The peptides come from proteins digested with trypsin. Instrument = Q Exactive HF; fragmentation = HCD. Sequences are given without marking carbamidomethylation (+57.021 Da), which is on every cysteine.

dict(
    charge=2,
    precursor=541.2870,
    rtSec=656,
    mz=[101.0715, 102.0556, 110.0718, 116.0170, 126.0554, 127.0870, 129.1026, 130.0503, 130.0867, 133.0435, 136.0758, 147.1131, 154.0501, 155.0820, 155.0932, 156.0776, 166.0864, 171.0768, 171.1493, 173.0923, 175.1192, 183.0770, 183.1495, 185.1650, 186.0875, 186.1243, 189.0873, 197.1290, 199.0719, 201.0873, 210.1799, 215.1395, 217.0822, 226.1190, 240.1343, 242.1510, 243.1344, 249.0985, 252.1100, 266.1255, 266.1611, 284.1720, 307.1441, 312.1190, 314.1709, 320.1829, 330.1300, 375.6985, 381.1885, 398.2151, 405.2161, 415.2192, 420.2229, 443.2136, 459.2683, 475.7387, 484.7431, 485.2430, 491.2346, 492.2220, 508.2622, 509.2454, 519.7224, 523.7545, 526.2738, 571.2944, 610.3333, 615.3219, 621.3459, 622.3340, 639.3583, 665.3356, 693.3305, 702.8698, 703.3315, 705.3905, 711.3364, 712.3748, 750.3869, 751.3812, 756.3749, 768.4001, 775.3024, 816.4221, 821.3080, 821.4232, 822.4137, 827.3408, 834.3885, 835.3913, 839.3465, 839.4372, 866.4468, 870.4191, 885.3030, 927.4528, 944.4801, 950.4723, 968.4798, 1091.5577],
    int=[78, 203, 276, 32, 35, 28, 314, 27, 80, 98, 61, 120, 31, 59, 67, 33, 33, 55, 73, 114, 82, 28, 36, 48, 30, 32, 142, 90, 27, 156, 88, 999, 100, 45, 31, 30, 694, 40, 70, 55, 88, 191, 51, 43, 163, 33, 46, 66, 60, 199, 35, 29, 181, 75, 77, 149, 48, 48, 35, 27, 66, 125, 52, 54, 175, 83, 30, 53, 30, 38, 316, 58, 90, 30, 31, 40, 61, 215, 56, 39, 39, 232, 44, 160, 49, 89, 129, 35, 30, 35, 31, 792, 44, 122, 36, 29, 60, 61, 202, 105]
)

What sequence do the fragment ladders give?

The precursor at m/z 541.2870 with charge 2+ has a neutral mass of 1080.559 Da.

y ladder as read from the C-terminus, with water plus a proton (19.018) as the base:
y1 147.1131: +128.0953 = K
y2 284.1720: +137.0589 = H
y3 398.2151: +114.0431 = N
y4 526.2738: +128.0587 = Q
y5 639.3583: +113.0845 = L/I
y6 768.4001: +129.0418 = E
y7 839.4372: +71.0371 = A
y8 968.4798: +129.0426 = E
The gap from the last y ion to the whole peptide (MH+) is 113.09, which corresponds to L/I

The b-ion series, read from the N-terminus, with a start of 1.007 (one proton):
b2 243.1344: +242.1271 = tentatively E + L/I, or K + N, order unknown
b3 314.1709: +71.0365 = A
b4 443.2136: +129.0427 = E

Result: LEAEIQNHK, 1080.556 Da (calculated). Telling L from I takes more than these masses.

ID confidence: 0.99
Interpreted peaks:
147.1131 → y1
284.1720 → y2
398.2151 → y3
526.2738 → y4
639.3583 → y5
320.1829 → y5 2+
768.4001 → y6
839.4372 → y7
420.2229 → y7 2+
968.4798 → y8
484.7431 → y8 2+
243.1344 → b2
314.1709 → b3
443.2136 → b4
129.1026 → y1-H2O
130.0867 → y1-NH3
266.1611 → y2-H2O
381.1885 → y3-NH3
508.2622 → y4-H2O
509.2454 → y4-NH3
622.3340 → y5-NH3
750.3869 → y6-H2O
751.3812 → y6-NH3
375.6985 → y6-H2O 2+
821.4232 → y7-H2O
822.4137 → y7-NH3
950.4723 → y8-H2O
475.7387 → y8-H2O 2+
215.1395 → a2
415.2192 → a4
173.0923 → internal-EA-CO
183.0770 → internal-EA-H2O
201.0873 → internal-EA
242.1510 → internal-IQ
252.1100 → internal-NH
312.1190 → internal-EAE-H2O
330.1300 → internal-EAE
101.0715 → imm(Q)
102.0556 → imm(E)
110.0718 → imm(H)
485.2430 → y8 2+ isotope